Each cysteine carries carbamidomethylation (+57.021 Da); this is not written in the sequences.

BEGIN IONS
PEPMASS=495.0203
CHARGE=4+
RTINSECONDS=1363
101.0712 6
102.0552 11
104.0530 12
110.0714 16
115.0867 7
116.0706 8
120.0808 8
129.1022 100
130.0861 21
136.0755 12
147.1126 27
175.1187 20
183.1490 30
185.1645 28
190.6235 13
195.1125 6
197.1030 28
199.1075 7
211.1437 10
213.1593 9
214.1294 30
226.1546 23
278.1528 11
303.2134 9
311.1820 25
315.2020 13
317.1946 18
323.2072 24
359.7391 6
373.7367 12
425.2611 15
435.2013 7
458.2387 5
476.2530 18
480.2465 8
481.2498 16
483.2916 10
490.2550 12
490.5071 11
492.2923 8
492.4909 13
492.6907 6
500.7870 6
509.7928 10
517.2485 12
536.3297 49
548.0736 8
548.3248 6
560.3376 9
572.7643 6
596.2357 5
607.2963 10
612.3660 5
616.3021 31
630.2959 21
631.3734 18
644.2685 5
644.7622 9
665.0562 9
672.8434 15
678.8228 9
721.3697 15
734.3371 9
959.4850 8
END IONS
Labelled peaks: 147.11 [y_1] | 278.15 [y_2] | 476.25 [y_4] | 734.34 [y_6] | 959.49 [y_8] | 480.25 [y_8++] | 616.30 [y_12++] | 672.84 [y_13++] | 721.37 [y_14++] | 481.25 [y_14+++] | 214.13 [b_2] | 311.18 [b_3] | 536.33 [b_5] | 317.19 [b_6++] | 373.74 [b_7++] | 509.79 [b_11++] | 129.10 [y_1-H2O] | 130.09 [y_1-NH3] | 458.24 [y_4-H2O] | 607.30 [y_12-H2O++] | 197.10 [b_2-NH3] | 500.79 [b_11-H2O++] | 183.15 [internal PL-CO] | 195.11 [internal PP] | 199.11 [internal TP] | 211.14 [internal PL] | 226.15 [internal PK] | 323.21 [internal PPK] | 102.06 [immonium E] | 104.05 [immonium M]
Possible identities:
  GRPPKPLGGGTPKEEPTMK (high, 99%)
Mods: none | Chemical formula: C86H145N25O26S | Precursor error: +0.4 ppm | From protein: Sister chromatid cohesion protein PDS5 homolog B (PDS5B, Q9NTI5) | Protein's organism: Homo sapiens | Residues whose order the peaks leave open: G1-R2, P4-K5, G8-T11, P12-K13, P16-T17

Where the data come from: The origin of the sample is Homo sapiens. Enzyme used for proteolysis: trypsin. These are HCD spectra.